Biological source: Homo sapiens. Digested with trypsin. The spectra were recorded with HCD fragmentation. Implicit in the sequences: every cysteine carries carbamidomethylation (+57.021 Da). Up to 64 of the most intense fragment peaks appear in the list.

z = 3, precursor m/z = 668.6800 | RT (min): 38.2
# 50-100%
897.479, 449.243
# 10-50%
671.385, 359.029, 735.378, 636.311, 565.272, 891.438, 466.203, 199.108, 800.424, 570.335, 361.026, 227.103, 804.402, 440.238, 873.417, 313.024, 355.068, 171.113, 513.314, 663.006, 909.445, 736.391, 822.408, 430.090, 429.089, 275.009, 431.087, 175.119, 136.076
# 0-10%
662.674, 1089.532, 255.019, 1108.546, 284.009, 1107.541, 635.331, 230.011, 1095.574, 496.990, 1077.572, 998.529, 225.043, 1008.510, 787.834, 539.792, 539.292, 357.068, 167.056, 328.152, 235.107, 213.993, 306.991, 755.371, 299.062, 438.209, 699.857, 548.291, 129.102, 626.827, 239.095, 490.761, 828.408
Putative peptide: (+42.01)-ASAGHVAVSSPTPETGPLQR (high)
PTMs: acetylation on the N-terminus | Organism: Homo sapiens
Marked peaks: 171.113: VA internal | 175.119: y1+ | 199.108: PT internal | 227.103: PE internal | 328.152: TPE internal | 438.209: a5+ | 440.238: y8-H2O++ | 449.243: y8++ | 466.203: b5+ | 490.761: y9-H2O++ | 513.314: y4+ | 539.292: y10-H2O++ | 539.792: y10-H2O++ M+1 | 548.291: y10++ | 565.272: b6+ | 570.335: y5+ | 635.331: y12++ | 636.311: b7+ | 662.674: precursor-H2O+++ | 663.006: precursor-NH3+++ | 671.385: y6+ | 735.378: b8+ | 800.424: y7+ | 804.402: b9-H2O+ | 822.408: b9+ | 891.438: b10-H2O+ | 897.479: y8+ | 909.445: b10+ | 998.529: y9+ | 1077.572: y10-H2O+ | 1089.532: b12-H2O+ | 1095.574: y10+ | 1107.541: b12+ | 1108.546: b12+ M+1